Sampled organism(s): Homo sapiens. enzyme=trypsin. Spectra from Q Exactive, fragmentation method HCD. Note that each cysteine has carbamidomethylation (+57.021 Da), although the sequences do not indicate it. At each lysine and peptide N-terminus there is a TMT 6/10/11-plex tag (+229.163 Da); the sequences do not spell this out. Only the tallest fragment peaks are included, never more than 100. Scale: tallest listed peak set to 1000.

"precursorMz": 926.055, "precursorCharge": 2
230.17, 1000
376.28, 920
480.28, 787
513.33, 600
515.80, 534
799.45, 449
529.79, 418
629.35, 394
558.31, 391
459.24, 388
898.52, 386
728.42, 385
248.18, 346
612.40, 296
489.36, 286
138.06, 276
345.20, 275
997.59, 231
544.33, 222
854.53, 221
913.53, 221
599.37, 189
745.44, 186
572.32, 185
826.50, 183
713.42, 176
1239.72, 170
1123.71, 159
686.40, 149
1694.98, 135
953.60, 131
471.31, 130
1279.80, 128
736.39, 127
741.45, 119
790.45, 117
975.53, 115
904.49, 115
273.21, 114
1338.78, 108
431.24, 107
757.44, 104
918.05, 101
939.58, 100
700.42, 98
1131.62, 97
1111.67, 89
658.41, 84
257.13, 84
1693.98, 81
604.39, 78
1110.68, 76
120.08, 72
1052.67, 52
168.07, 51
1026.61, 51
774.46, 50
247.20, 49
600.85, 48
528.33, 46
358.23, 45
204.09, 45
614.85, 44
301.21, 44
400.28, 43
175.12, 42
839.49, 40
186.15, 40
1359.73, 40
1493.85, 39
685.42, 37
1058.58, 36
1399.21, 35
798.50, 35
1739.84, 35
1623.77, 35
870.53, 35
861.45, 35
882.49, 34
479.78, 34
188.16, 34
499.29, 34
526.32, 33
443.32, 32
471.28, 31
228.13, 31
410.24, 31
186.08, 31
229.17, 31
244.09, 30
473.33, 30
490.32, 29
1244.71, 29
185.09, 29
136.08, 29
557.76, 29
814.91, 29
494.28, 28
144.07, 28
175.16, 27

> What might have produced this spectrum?
1. DNIGVAVVLEVHK - 99%

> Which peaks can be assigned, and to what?
228.13 = internal NI | 230.17 = intact tag | 345.20 = b1 | 376.28 = y1 | 431.24 = a2 | 459.24 = b2 | 513.33 = y2 | 544.33 = a3 | 572.32 = b3 | 612.40 = y3 | 629.35 = b4 | 700.42 = a5 | 728.42 = b5 | 741.45 = y4 | 799.45 = b6 | 854.53 = y5 | 870.53 = a7 | 898.52 = b7 | 953.60 = y6 | 997.59 = b8 | 1052.67 = y7 | 1110.68 = b9 | 1123.71 = y8 | 1239.72 = b10 | 1279.80 = y10 | 1338.78 = b11

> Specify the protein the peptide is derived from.
CCR4-NOT transcription complex subunit 6-like (CNOT6L, Q96LI5), residues 324 to 336.

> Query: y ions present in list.
y1, y2, y3, y4, y5, y6, y7, y8 and y10.

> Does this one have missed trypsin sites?
The peptide contains none.